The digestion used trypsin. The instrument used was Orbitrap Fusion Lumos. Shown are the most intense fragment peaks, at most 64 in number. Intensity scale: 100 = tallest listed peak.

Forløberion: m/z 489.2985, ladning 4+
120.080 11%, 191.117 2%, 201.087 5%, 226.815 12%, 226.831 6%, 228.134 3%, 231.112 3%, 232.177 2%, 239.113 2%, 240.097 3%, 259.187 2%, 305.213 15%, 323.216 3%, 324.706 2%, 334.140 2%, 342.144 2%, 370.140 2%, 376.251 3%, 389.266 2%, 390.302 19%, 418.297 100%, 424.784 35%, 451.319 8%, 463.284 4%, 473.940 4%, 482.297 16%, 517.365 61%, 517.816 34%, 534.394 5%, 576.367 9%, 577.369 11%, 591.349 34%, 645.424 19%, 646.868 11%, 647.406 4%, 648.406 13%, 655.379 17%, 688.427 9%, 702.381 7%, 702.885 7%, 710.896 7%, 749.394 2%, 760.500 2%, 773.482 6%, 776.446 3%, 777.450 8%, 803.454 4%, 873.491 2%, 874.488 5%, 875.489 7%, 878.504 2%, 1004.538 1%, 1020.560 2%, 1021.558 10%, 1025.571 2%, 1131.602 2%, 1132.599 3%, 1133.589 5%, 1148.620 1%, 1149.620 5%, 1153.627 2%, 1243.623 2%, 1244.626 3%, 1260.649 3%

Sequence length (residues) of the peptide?
12 amino acid residues.

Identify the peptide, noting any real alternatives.
[TMTpro]-LVQQFADAGIRK[TMTpro]
Reliability: 0.99

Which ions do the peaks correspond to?
- Imm-F, 120.080
- internal VQ, 228.134
- cleaved tag, 305.213
- internal FAD, 334.140
- y4++, 389.266
- a1+, 390.302
- b1+, 418.297
- y5++, 424.784
- y1+, 451.319
- y6++, 482.297
- b2+, 517.365
- y7++, 517.816
- y8++, 591.349
- b3+, 645.424
- y9-NH3++, 646.868
- y9++, 655.379
- y10-NH3++, 710.896
- y4-NH3+, 760.500
- b4+, 773.482